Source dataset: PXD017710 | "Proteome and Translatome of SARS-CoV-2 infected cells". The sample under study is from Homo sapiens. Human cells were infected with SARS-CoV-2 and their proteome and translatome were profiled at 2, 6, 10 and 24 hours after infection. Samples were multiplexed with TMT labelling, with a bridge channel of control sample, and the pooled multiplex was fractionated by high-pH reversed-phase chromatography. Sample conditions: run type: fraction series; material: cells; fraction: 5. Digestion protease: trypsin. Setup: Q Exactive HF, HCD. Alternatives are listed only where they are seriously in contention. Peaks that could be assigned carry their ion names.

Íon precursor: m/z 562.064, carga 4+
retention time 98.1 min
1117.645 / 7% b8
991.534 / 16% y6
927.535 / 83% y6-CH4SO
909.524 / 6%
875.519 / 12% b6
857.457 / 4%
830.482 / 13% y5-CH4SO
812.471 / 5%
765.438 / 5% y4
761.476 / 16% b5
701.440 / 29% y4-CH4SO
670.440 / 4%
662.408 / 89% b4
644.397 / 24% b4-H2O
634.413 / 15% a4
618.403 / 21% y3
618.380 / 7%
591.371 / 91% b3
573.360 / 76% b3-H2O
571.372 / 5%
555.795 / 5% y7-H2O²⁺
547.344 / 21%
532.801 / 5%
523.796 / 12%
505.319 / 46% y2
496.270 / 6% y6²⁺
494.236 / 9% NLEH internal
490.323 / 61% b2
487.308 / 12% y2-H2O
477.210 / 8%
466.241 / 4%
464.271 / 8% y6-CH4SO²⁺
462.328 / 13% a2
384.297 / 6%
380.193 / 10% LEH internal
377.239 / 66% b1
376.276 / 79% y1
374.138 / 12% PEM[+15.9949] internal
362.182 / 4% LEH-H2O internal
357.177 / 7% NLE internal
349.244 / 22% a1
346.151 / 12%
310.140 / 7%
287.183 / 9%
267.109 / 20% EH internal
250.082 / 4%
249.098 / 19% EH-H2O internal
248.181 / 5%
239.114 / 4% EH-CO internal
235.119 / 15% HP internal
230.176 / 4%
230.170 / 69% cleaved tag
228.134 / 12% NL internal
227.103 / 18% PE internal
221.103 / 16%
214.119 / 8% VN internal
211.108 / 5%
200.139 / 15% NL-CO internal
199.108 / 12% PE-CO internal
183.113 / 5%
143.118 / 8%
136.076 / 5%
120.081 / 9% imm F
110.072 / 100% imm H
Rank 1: [+229.1629]-FLTAVNLEHPEM[+15.9949]LEK[+229.1629], probability 0.99
Modifications: a TMT 6/10/11-plex tag on the N-terminus, oxidation on M12 and a TMT 6/10/11-plex tag on K15
Calculated monoisotopic mass: 2244.2230 Da
Explained intensity: 87%
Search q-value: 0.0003
Protein: Glutathione S-transferase kappa 1 (GSTK1, Q9Y2Q3)
Taxon: Homo sapiens